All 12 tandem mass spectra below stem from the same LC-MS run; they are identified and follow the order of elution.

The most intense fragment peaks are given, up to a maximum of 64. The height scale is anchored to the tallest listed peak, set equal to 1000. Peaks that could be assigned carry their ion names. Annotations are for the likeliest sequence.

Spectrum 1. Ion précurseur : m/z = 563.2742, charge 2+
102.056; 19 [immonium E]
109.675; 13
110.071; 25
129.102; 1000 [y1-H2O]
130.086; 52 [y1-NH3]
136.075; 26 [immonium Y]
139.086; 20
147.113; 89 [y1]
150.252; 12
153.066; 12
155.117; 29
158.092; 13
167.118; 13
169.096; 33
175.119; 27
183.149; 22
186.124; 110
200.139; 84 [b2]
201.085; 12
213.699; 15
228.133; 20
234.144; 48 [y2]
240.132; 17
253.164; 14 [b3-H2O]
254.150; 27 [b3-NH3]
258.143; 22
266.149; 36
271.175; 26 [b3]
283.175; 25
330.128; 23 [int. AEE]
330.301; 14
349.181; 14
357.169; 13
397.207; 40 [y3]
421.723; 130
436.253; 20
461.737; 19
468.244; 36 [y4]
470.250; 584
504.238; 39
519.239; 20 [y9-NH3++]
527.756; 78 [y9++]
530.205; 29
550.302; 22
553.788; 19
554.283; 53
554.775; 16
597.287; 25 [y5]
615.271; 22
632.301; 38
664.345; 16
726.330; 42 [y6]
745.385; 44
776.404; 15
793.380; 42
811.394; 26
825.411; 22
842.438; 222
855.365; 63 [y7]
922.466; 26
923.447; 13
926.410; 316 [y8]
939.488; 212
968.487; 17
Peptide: AKAEEEAYSK [99%]
Elemental formula: C48H76N12O19; Calculated mass: 1124.5350 Da; Bonds covered: 9 of 9; Observed mass: 1124.534 Da; Residues whose order the peaks leave open: none

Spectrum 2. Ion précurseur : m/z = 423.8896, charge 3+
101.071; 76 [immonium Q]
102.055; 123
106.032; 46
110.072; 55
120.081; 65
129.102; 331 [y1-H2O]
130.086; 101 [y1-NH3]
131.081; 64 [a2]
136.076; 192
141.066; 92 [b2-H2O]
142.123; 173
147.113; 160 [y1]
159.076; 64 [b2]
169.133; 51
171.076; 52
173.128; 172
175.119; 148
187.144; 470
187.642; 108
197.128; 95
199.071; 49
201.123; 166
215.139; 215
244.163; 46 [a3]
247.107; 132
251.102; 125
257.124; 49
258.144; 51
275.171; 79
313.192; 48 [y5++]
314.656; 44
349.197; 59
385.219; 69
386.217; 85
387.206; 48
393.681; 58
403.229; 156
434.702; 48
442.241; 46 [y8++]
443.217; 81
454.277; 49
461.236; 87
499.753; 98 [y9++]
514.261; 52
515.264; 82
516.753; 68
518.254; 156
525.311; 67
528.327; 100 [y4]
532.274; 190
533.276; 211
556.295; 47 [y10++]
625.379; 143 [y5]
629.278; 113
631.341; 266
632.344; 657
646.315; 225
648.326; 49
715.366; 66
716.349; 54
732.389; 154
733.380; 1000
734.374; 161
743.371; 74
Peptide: GTLDGNSPPQRK [90%]
Elemental formula: C52H88N18O19; Calculated mass: 1268.6473 Da; Bonds covered: 6 of 11; Observed mass: 1268.647 Da; Residues whose order the peaks leave open: G1-T2, G5-S7, P9-R11

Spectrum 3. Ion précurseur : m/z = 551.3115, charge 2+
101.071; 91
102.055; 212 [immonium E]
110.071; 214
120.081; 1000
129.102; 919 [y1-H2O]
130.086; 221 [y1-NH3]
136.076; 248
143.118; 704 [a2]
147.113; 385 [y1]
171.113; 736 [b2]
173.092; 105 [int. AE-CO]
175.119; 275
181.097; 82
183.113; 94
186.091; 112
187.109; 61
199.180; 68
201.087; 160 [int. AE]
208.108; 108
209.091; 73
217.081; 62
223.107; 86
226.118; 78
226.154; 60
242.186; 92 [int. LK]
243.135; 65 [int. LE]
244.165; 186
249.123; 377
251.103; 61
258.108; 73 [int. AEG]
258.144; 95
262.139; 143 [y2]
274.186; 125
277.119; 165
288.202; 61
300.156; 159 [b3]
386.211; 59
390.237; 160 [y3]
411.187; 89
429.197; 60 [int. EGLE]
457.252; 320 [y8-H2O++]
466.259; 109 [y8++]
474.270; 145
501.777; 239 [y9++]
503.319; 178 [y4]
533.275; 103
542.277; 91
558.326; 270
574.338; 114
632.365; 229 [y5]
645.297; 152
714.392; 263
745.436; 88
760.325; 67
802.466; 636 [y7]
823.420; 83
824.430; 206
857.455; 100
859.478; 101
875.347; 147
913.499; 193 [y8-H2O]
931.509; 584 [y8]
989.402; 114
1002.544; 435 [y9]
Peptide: VAEGLELKDK [99%]
Elemental formula: C48H84N12O17; Calculated mass: 1100.6077 Da; Bonds covered: 8 of 9; Observed mass: 1100.608 Da; Residues whose order the peaks leave open: G4-L5

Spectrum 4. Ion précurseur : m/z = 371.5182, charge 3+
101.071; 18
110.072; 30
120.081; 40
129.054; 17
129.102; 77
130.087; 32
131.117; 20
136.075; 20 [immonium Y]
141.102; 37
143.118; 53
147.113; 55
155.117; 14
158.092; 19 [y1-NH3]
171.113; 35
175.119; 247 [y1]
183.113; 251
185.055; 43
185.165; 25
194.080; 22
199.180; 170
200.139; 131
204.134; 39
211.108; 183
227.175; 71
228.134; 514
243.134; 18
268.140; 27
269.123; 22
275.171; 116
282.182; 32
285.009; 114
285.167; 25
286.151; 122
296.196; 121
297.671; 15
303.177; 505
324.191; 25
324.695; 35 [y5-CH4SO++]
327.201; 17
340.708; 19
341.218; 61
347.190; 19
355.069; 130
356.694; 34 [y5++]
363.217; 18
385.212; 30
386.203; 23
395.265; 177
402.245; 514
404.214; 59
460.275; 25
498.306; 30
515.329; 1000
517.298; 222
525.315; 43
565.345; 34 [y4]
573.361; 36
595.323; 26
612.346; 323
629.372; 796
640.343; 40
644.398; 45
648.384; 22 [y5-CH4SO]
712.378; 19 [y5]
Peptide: DDGLM(+15.99)YVKR [90%]
Elemental formula: C47H77N13O16S; Calculated mass: 1111.5332 Da; Bonds covered: 3 of 8; Observed mass: 1111.533 Da; Residues whose order the peaks leave open: D1-L4, Y6-K8

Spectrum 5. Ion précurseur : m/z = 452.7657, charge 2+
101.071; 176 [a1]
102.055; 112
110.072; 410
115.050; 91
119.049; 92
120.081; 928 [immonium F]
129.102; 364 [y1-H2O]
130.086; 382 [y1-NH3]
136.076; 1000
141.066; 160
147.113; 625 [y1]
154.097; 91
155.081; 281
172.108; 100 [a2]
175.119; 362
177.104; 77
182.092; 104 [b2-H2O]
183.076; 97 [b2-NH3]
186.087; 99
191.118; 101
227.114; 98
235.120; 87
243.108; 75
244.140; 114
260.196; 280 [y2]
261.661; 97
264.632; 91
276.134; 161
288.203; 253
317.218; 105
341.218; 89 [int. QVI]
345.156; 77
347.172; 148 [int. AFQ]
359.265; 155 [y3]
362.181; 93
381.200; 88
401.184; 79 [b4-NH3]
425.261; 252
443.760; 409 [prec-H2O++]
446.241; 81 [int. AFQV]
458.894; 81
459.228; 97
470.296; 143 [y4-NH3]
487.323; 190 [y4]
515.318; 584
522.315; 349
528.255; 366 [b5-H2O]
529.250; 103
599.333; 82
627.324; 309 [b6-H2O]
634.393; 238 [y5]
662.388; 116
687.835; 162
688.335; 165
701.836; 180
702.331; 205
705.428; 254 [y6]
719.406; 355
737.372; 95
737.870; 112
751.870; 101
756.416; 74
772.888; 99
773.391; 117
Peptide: QAAFQVIK [99%]
Elemental formula: C42H69N11O11; Calculated mass: 903.5178 Da; Bonds covered: 6 of 7; Observed mass: 903.517 Da; Residues whose order the peaks leave open: Q1-A2
Likely also present: SRHEEHERPPFVAYPHLR/5 at m/z 452.23, with y1 175.119, b2 244.140, y2 288.203, b3 381.200, y3 425.261, y4 522.315, y6 756.416

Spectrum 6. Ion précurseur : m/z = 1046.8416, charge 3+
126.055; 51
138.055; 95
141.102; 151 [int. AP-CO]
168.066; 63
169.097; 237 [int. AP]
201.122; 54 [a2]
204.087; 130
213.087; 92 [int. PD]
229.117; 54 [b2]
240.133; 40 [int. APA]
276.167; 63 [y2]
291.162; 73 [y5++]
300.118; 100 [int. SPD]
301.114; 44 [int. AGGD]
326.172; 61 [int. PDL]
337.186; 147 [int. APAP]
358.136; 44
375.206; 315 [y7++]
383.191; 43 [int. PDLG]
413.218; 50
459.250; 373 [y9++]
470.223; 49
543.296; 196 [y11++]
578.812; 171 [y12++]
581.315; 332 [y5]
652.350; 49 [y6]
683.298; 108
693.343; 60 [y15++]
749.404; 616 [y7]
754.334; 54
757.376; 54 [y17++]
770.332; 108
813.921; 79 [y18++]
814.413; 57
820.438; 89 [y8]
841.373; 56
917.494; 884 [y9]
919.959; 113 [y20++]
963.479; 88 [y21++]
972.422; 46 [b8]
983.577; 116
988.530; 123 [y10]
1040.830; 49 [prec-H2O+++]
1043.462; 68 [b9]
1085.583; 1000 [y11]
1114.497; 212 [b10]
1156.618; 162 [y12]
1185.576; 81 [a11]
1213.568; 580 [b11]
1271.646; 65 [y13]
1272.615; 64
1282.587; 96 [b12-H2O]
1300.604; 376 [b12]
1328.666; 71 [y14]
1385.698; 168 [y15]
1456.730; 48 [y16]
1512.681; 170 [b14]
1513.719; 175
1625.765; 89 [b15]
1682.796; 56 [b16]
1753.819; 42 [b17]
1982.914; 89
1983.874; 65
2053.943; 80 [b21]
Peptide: VEEDEVRDAAVSPDLGAGGDAPAPAPAPAHTR [99%]
Elemental formula: C132H208N40O49; Calculated mass: 3137.5014 Da; Bonds covered: 21 of 31; Observed mass: 3137.503 Da; Residues whose order the peaks leave open: V1-E2, E3-D8, P13-D14, P28-H30, T31-R32

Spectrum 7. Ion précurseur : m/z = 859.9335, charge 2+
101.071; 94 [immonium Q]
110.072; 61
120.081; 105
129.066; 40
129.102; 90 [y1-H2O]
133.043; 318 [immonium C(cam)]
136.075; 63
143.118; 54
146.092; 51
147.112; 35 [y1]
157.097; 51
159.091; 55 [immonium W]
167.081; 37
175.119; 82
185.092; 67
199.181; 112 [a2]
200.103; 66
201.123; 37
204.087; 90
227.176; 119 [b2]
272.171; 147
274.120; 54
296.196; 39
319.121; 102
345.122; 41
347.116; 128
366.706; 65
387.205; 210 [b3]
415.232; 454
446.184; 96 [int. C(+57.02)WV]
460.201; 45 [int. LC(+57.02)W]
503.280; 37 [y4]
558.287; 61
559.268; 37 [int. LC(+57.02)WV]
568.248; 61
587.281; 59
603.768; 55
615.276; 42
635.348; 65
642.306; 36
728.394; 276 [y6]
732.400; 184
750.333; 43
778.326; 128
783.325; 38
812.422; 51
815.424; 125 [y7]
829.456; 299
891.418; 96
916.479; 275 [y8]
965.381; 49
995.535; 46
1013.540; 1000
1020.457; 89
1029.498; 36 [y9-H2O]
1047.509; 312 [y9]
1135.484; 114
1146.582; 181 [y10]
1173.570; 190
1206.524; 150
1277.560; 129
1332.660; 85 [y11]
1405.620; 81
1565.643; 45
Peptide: ILC(+57.02)WVMTSPQNLEK [99%]
Elemental formula: C76H123N19O22S2; Calculated mass: 1717.8531 Da; Bonds covered: 9 of 13; Observed mass: 1717.852 Da; Residues whose order the peaks leave open: P9-Q10, N11-E13

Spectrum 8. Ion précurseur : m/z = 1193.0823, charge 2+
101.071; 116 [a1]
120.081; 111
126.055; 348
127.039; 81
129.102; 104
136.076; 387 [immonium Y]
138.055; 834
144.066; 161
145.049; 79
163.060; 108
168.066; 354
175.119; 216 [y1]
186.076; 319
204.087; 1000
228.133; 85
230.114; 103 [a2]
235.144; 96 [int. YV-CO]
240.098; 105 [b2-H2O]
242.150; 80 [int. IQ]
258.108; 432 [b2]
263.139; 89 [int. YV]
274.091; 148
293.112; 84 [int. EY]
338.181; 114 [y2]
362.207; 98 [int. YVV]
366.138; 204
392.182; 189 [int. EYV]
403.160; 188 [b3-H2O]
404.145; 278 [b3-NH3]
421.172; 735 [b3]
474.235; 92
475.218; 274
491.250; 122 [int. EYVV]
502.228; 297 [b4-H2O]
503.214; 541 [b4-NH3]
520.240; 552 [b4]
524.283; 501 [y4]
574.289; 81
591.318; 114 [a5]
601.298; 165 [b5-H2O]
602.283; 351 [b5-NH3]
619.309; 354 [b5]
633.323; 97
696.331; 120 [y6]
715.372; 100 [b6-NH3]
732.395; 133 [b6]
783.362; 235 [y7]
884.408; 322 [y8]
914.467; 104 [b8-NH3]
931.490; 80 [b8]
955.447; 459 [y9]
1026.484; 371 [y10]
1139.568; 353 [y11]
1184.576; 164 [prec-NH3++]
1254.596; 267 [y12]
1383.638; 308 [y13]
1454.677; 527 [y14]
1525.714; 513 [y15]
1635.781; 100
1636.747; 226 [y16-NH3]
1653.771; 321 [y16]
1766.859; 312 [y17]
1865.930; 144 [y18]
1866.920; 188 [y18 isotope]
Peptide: QEYVVIQAAEDLAATSGDSVYR [99%]
Elemental formula: C103H161N27O38; Calculated mass: 2384.1496 Da; Bonds covered: 18 of 21; Observed mass: 2384.150 Da; Residues whose order the peaks leave open: Q1-E2, G17-D18, S19-V20

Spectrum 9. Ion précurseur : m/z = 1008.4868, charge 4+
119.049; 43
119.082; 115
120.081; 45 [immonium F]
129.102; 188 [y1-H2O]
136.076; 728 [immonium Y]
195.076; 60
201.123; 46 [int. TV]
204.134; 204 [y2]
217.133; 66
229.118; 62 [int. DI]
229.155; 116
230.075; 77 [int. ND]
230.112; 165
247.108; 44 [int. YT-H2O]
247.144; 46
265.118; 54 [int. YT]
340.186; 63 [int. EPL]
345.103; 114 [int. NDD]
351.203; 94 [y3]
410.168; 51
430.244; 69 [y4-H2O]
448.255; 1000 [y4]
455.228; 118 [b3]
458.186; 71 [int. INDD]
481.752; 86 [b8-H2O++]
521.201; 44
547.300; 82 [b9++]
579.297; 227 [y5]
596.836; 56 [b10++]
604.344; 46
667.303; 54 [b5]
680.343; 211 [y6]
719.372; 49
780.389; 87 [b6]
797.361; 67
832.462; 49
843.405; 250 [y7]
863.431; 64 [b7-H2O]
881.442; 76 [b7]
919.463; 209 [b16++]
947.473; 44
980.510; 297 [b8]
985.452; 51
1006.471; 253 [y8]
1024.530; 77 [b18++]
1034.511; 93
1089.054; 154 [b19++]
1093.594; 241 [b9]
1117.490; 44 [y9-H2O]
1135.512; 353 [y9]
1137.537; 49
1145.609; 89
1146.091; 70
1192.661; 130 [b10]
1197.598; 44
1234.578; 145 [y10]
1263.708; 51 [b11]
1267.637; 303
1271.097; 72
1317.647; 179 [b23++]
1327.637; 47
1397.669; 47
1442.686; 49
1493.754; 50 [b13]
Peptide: KYYPDITVIVADDSKEPLEINDDYVEYYTMPFGK [99%]
Elemental formula: C186H272N38O60S; Calculated mass: 4029.9122 Da; Bonds covered: 22 of 33; Observed mass: 4029.918 Da; Residues whose order the peaks leave open: K1-Y3, P4-D5, S14-E16, P17-L18, I20-D23, G33-K34

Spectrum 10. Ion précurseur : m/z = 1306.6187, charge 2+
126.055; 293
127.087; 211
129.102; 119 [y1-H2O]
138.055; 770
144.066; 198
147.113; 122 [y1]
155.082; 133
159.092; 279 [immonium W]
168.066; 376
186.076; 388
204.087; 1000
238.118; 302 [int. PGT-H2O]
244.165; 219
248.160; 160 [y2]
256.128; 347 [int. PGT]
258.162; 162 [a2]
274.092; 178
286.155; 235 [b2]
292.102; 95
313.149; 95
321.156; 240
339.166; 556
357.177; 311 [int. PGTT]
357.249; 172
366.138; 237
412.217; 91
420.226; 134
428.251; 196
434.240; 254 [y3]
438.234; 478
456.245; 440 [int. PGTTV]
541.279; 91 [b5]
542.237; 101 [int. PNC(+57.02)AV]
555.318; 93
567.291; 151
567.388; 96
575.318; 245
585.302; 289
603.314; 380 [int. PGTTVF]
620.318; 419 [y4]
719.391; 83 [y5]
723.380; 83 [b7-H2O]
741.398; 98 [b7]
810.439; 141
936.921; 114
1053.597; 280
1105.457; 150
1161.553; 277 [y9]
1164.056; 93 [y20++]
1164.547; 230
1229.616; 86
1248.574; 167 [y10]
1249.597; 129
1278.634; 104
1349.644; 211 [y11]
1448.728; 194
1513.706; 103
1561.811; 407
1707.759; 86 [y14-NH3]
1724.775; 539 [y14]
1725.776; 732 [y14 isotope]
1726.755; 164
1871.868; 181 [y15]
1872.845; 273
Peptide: VWPGTTVFPDYTSPNC(+57.02)AVWWTK [99%]
Elemental formula: C124H170N28O33S; Calculated mass: 2611.2206 Da; Bonds covered: 12 of 21; Observed mass: 2611.223 Da; Residues whose order the peaks leave open: V1-W2, P3-T5, T6-V7, P9-Y11, P14-A17

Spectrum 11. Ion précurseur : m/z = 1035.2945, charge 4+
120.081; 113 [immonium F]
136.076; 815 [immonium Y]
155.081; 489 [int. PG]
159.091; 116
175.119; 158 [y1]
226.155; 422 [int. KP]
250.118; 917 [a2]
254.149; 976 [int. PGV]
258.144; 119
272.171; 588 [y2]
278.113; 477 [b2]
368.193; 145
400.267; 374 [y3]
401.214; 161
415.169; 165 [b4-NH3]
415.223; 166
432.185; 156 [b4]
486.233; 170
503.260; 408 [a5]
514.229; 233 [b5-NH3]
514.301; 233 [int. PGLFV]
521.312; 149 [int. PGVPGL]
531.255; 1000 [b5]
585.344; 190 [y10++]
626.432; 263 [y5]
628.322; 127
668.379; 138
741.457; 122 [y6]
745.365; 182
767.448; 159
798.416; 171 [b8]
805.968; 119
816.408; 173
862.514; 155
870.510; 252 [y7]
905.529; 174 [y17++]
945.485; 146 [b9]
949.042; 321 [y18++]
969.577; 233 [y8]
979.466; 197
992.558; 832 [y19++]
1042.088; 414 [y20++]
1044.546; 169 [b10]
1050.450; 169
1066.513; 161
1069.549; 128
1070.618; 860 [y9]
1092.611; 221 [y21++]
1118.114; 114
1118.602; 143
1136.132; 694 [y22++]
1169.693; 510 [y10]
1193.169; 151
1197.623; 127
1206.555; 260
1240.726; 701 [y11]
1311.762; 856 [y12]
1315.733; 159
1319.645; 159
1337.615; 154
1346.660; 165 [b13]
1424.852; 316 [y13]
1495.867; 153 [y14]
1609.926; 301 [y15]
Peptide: NYPGVPGLFVAC(+57.02)AYSGTLSTVSSSINALAAVTVEDLIKPR [99%]
Elemental formula: C185H297N47O58S; Calculated mass: 4137.1456 Da; Bonds covered: 27 of 39; Observed mass: 4137.149 Da; Residues whose order the peaks leave open: N1-Y2, P3-G4, P6-L8, A11-A13, Y14-L18, S24-I25

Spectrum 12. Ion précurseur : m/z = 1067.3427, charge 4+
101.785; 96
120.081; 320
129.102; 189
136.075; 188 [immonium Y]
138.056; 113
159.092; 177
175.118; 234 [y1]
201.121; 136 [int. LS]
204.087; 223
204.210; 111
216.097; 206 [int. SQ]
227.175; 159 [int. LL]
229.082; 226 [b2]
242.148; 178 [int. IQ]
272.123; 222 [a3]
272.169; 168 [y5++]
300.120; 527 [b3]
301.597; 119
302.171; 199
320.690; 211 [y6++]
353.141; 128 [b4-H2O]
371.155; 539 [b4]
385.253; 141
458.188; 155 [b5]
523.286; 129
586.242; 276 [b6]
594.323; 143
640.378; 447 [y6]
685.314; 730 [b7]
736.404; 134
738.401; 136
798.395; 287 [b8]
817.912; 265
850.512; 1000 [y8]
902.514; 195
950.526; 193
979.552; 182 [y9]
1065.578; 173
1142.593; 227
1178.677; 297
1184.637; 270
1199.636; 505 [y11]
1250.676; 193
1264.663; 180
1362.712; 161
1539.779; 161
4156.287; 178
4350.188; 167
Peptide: (+42.01)-ADAASQVLLGSGLTILSQPLM(+15.99)YVKVLIQVGYEPLPPTIGR [90%]
Elemental formula: C195H321N47O57S; Calculated mass: 4265.3385 Da; Bonds covered: 13 of 39; Observed mass: 4265.342 Da; Residues whose order the peaks leave open: A1-D2, L9-V29, G30-Y31, P33-L34, P36-G39

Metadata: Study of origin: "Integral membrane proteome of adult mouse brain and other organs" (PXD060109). Sample source (organism): Mus musculus. Enzymatic digestion was performed using trypsin.